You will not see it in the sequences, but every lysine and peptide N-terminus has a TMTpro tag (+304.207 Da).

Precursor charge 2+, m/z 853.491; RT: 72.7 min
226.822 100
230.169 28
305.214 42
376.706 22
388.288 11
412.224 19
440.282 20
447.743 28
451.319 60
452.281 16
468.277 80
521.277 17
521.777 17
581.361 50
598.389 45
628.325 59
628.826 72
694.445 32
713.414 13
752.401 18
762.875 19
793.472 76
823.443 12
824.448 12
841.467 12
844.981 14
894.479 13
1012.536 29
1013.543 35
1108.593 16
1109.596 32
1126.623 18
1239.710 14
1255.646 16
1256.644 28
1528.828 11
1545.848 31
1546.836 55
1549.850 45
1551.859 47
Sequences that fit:
1. YLLGNQDFK (confidence 0.99)
Formula: C67[13C]14H126N14[15N]4O21 | Calculated mass: 1704.9696 Da | Bonds covered: 7 of 8 | Taxon: Bdellovibrio bacteriovorus | Measured neutral mass: 1704.967 Da | Order taken from the database: G4-N5
Annotation: y1 +K at 451.32, y2 +F at 598.39, y3 +D at 713.41, y4 +Q at 841.47, y6 +GN at 1012.54, b1 +Y at 468.28, b2 +L at 581.36, b3 +L at 694.45, b7 at 1108.59, y4-NH3 at 824.45, a1 at 440.28, prec-NH3++ at 844.98, tag ion at 305.21, y6 iso1 at 1013.54

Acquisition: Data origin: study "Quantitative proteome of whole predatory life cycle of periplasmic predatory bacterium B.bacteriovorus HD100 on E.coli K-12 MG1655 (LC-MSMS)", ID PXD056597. The origin of the sample is Bdellovibrio bacteriovorus HD100. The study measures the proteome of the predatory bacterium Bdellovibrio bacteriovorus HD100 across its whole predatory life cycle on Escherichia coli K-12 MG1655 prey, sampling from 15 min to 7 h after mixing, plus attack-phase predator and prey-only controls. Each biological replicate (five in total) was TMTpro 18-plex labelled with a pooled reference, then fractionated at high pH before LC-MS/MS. Experimental condition: strain: HD100 and K-12 MG1655; material: cell pellet; genotype: wild type; medium: Ca/HEPES buffer. Protease: trypsin. Spectrometer: Orbitrap Fusion Lumos.